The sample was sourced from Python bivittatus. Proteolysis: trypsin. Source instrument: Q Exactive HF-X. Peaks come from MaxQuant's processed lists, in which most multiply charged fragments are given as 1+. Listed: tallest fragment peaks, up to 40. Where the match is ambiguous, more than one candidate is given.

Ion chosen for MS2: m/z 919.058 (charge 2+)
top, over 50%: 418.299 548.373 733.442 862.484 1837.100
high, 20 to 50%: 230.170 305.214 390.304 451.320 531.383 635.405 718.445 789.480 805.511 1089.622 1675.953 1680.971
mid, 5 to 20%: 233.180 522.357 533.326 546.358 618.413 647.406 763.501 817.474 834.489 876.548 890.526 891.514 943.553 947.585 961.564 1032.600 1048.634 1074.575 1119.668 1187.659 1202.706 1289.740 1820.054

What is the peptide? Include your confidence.
[TMTpro]-IQTAATAAGISPK[TMTpro] - 0.99

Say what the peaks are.
b1 (418.30) | y2 (548.37) | precursor (1837.10) | y3 (635.41) | a1 (390.30) | whole tag (305.21) | b9 (1089.62) | y1 (451.32) | b5 (789.48) | b4 (718.45) | y5 (805.51) | b2 (546.36) | b8 (1032.60) | b10 (1202.71) | b11 (1289.74) | b7 (961.56) | b6 (890.53) | y6 (876.55) | b3 (647.41) | b7-H2O (943.55) | y7 (947.59) | y9 (1119.67) | y8 (1048.63)

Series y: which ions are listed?
y1, y2, y3, y5, y6, y7, y8 and y9.

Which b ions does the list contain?
b1, b2, b3, b4, b5, b6, b7, b8, b9, b10 and b11.

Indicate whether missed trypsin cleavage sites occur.
There are none.